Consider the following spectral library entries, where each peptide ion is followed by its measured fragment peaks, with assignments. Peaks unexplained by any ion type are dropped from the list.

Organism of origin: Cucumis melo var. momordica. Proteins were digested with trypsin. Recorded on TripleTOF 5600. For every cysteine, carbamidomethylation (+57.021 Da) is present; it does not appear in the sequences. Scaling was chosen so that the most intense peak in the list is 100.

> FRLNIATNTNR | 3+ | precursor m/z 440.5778
120.080  16 imm F
175.119  20 y1
287.151  13 b2-NH3
289.161  20 y2
390.208  30 y3
504.253  48 y4
531.305  100 b4
605.301  90 y5
616.391  36 a5
644.388  48 b5
658.327  15 y6-H2O
676.339  15 y6
715.425  10 b6
Match confidence: confident, 99%